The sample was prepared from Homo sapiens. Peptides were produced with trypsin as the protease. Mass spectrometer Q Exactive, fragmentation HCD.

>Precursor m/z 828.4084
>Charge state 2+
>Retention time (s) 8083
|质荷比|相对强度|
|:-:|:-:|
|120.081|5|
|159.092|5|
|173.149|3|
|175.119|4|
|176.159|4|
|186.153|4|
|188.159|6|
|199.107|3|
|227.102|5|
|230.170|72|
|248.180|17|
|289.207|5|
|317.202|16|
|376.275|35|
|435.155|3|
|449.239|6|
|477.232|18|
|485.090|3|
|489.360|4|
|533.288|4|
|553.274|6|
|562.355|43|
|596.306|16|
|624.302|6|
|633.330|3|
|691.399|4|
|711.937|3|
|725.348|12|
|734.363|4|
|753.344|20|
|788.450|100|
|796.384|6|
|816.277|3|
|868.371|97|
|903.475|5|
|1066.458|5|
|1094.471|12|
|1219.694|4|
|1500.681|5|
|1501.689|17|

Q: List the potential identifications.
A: (+229.16)-SC(+57.02)FEDPEWK(+229.16) (confidence 0.99)

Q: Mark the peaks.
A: 788.450 is y4+; 868.371 is b5+; 230.170 is cleaved tag; 562.355 is y2+; 376.275 is y1+; 753.344 is b4+; 477.232 is b2+; 596.306 is a3+; 317.202 is b1+; 1094.471 is b7+; 725.348 is a4+; 449.239 is a2+; 624.302 is b3+; 227.102 is internal-PE; 289.207 is a1+; 903.475 is y5+; 120.081 is imm F; 159.092 is imm W; 691.399 is y3+; 199.107 is internal-PE-CO

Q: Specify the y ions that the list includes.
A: y1, y2, y3, y4 and y5.